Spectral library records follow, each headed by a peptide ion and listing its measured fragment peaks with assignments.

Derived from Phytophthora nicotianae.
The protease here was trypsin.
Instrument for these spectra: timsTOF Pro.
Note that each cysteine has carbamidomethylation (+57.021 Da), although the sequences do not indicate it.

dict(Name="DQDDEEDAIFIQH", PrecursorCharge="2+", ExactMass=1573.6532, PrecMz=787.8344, mass_to_charge=np.array([244.093, 284.138, 324.094, 359.128, 360.103, 397.218, 457.119, 474.148, 533.222, 544.289, 555.165, 585.177, 603.193, 657.373, 676.245, 687.191, 714.223, 715.215, 721.316, 723.294, 728.412, 732.235, 753.211, 756.871, 769.225, 778.301, 780.319, 829.245, 843.436, 847.259, 869.364, 883.258, 900.296, 903.303, 909.380, 916.375, 918.296, 919.324, 934.384, 942.318, 955.481, 964.463, 972.481, 996.334, 1003.377, 1013.377, 1019.424, 1031.381, 1053.323, 1071.454, 1101.526, 1126.480, 1151.376, 1160.435, 1178.455, 1216.558, 1292.538, 1331.573, 1345.516, 1459.635, 1539.626, 1542.796, 1556.643, 1574.674]), rel_int=np.array([3, 2, 3, 4, 2, 9, 4, 9, 3, 62, 8, 7, 15, 26, 2, 2, 3, 5, 5, 3, 20, 18, 3, 3, 3, 3, 2, 6, 40, 11, 2, 6, 8, 3, 2, 3, 17, 2, 2, 2, 2, 2, 30, 2, 2, 7, 3, 27, 3, 3, 14, 3, 2, 5, 9, 14, 3, 24, 3, 5, 20, 3, 42, 100]), assignment=["b2", "y2", "", "", "int(DDE)", "y3", "b4-NH3", "b4", "", "y4", "", "b5-H2O", "b5", "y5", "", "", "b6-H2O", "b6-NH3", "y12-H2O²⁺", "", "y6", "b6", "", "", "", "", "", "b7-H2O", "y7", "b7", "", "", "b8-H2O", "", "", "", "b8", "", "", "", "", "", "y8", "", "", "b9-H2O", "", "b9", "", "", "y9", "", "", "b10-H2O", "b10", "y10", "", "y11", "", "y12", "", "", "", "prec"])
Probability correct: 0.99

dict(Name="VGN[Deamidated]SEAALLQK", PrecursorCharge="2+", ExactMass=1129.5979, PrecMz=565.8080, mass_to_charge=np.array([288.138, 335.710, 342.145, 388.255, 442.167, 452.182, 457.181, 460.182, 470.184, 476.241, 478.753, 498.291, 501.340, 515.306, 515.733, 541.218, 547.770, 548.290, 555.347, 556.800, 557.300, 560.252, 572.382, 581.259, 602.304, 626.377, 630.265, 643.416, 644.290, 660.358, 661.359, 681.500, 700.333, 703.373, 716.381, 726.328, 737.427, 739.347, 743.363, 754.452, 755.445, 757.380, 759.398, 772.460, 774.447, 828.434, 830.464, 839.422, 859.486, 886.478, 901.405, 903.455, 917.484, 942.468, 945.488, 956.497, 960.479, 974.520, 1013.543, 1031.544, 1067.532, 1130.608, 1289.584, 2066.975]), rel_int=np.array([2, 2, 2, 3, 4, 3, 2, 3, 2, 2, 4, 3, 8, 3, 2, 2, 3, 4, 2, 4, 8, 3, 20, 2, 3, 2, 4, 30, 4, 2, 9, 2, 6, 2, 2, 2, 2, 2, 3, 2, 4, 4, 2, 54, 4, 6, 2, 2, 16, 5, 2, 3, 8, 3, 2, 2, 6, 61, 6, 100, 3, 31, 4, 4]), assignment=["", "", "", "y3", "", "", "", "", "b5-H2O", "", "y9-H2O²⁺", "", "y4", "", "", "b6-H2O", "", "", "y5-NH3", "prec-H2O²⁺", "prec-NH3²⁺", "", "y5", "", "", "y6-NH3", "b7", "y6", "", "", "", "", "", "", "", "b8-NH3", "", "", "b8", "y7-H2O", "", "", "", "y7", "", "", "", "b9-NH3", "y8", "", "", "", "", "", "", "y9-H2O", "", "y9", "y10-H2O", "y10", "", "prec", "", ""])
Probability correct: 0.99